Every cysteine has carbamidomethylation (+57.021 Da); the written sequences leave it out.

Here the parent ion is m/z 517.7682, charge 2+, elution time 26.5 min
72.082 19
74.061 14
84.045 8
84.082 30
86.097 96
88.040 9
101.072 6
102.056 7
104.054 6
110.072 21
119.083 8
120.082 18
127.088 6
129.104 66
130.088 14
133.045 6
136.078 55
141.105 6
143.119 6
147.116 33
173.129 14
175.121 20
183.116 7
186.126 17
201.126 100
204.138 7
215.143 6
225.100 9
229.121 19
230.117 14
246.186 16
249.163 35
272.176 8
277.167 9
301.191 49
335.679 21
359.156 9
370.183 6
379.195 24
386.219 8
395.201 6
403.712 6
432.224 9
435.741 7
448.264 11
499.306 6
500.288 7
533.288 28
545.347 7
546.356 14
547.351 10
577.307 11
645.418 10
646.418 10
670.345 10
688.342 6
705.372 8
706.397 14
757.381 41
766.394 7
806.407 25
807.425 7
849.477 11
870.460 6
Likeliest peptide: DITQEFPGK, confident
Theoretical neutral mass: 1033.5080 Da
Share of listed intensity explained: 51%
Bond coverage: 7 of 8
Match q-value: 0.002
Protein: Eukaryotic translation initiation factor 4 gamma 2 (EIF4G2, P78344)
Taxon: Homo sapiens
Observed mass: 1033.522 Da
Stretches of unproven order: D1-I2
Peak annotations:
m/z 147.116: y1
m/z 204.138: y2
m/z 301.191: y3
m/z 448.264: y4
m/z 577.307: y5
m/z 705.372: y6
m/z 806.407: y7
m/z 403.712: y7^2
m/z 229.121: b2
m/z 129.104: y1-H2O
m/z 130.088: y1-NH3
m/z 186.126: y2-H2O
m/z 688.342: y6-NH3
m/z 395.201: y7-NH3^2
m/z 88.040: a1
m/z 201.126: a2
m/z 74.061: imm. T
m/z 84.045: imm. E-H2O
m/z 84.082: imm. K-NH3
m/z 86.097: imm. L/I
m/z 101.072: imm. Q
m/z 102.056: imm. E
m/z 120.082: imm. F

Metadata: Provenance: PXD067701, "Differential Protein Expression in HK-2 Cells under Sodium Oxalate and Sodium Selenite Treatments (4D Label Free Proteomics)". The biological material was derived from Homo sapiens. Conditions of this sample: strain: HK-2; material: cells. Digestion protease: trypsin. Acquisition: HCD on Q Exactive.